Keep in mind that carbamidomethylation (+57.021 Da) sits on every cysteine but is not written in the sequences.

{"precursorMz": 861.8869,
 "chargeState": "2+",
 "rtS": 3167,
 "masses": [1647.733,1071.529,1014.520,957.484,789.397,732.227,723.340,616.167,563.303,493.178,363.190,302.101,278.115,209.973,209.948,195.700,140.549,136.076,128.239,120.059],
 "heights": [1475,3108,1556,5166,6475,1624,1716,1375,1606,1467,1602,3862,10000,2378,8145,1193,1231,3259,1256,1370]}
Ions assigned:
363.190 y3 +TDK
563.303 y5 +SI
789.397 y7 +PE
957.484 y9 +PA
1014.520 y10 +G
1071.529 y11 +G
723.340 y14++ +MEN
278.115 b2 +YN
136.076 Y immonium
Top candidate: YNMENGGPAPESITDK
Conf.: 90%
Other possibilities: none
PTMs: none | Molecular formula: C72H111N19O28S | Precursor error: +1.5 ppm | Bonds covered: 7 of 15 | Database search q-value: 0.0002

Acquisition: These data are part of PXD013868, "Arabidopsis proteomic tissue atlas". The sample was sourced from Arabidopsis thaliana. Atlas of the proteome and phosphoproteome of 30 tissues of Arabidopsis thaliana Col-0, with protein complex profiling by size-exclusion chromatography in leaf, flower and root, and a seed protein chase experiment with cycloheximide or MG132 over 8 to 24 h. Each sample was deeply fractionated offline, so runs are fractions of samples. Sample conditions: strain: Columbia-0; genotype: wild type. Proteins were subjected to digestion with trypsin. The instrument in this experiment was Q Exactive HF; ions were fragmented by HCD.